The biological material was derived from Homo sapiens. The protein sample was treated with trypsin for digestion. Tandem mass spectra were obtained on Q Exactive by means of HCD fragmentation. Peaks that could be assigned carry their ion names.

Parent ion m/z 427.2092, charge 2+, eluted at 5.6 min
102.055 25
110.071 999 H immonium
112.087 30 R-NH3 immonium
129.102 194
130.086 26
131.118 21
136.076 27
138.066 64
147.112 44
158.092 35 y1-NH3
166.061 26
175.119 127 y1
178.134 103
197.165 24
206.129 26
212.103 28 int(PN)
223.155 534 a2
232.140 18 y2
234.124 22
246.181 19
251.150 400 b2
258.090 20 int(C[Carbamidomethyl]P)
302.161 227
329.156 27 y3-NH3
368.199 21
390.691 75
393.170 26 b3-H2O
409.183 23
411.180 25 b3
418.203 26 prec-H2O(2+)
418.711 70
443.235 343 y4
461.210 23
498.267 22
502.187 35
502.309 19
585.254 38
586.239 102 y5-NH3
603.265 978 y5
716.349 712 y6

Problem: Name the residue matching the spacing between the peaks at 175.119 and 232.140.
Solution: A gap of 57.021 fits glycine (G), residue mass 57.021.

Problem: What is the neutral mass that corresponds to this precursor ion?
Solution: That works out to 852.404 Da: (m/z − 1.00728) × 2.

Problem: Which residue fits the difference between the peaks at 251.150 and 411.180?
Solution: Peak-to-peak difference 160.030; matches cysteine (C) with carbamidomethylation, residue mass 160.031.

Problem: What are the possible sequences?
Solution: HLC[Carbamidomethyl]PNGR (prob. 0.99)

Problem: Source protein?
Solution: Fibrillin-1 (FBN1, P35555), residues 1164 to 1170.

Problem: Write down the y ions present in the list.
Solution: y1, y2, y4, y5 and y6.

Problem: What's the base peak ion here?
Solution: The ion observed at m/z 110.071 is H immonium. It represents the immonium ion of histidine.